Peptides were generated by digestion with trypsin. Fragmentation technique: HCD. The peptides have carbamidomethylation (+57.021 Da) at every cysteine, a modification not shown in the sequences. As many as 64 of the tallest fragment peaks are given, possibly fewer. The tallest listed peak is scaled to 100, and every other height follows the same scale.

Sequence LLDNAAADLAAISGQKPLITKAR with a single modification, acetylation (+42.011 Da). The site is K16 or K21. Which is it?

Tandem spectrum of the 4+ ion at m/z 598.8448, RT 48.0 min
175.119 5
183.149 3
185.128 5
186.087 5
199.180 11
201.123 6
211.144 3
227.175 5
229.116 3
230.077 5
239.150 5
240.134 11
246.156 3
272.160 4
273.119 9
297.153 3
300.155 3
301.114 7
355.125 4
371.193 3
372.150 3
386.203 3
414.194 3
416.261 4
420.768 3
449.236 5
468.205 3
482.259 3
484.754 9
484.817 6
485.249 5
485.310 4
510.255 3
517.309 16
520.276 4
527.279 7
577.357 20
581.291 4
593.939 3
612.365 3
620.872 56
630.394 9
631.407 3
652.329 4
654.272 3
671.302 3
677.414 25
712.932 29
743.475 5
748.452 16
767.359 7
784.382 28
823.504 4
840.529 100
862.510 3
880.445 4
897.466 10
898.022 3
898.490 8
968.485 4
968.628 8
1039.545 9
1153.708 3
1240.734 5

The site turns out to be K21: LLDNAAADLAAISGQKPLITK(ac)AR. The observation of y4 at 517.309, y5 at 630.394 and y7 at 840.529 is consistent with K21 and inconsistent with K16.

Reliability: 0.90
Ion assignments: 175.119: y1 | 183.149: PL-CO internal | 185.128: LA internal | 186.087: NA internal | 199.180: a2 | 201.123: IS internal | 211.144: PL internal | 227.175: b2 | 229.116: LD internal | 230.077: DN internal | 246.156: y2 | 272.160: TK(ac) internal | 273.119: SGQ internal | 300.155: ADL internal | 301.114: DNA internal | 371.193: AADL internal | 372.150: DNAA internal | 386.203: ISGQ internal | 416.261: y3 | 420.768: y7++ | 484.817: y8++ | 510.255: b5-NH3 | 517.309: y4 | 527.279: b5 | 577.357: y10++ | 581.291: b6-NH3 | 612.365: y11-NH3++ | 620.872: y11++ | 630.394: y5 | 652.329: b7-NH3 | 677.414: y12++ | 712.932: y13++ | 743.475: y6 | 748.452: y14++ | 767.359: b8-NH3 | 784.382: b8 | 823.504: y7-NH3 | 840.529: y7 | 862.510: y16++ | 880.445: b9-NH3 | 897.466: b9 | 898.022: y17++ | 968.628: y8 | 1039.545: b11 | 1153.708: y10 | 1240.734: y11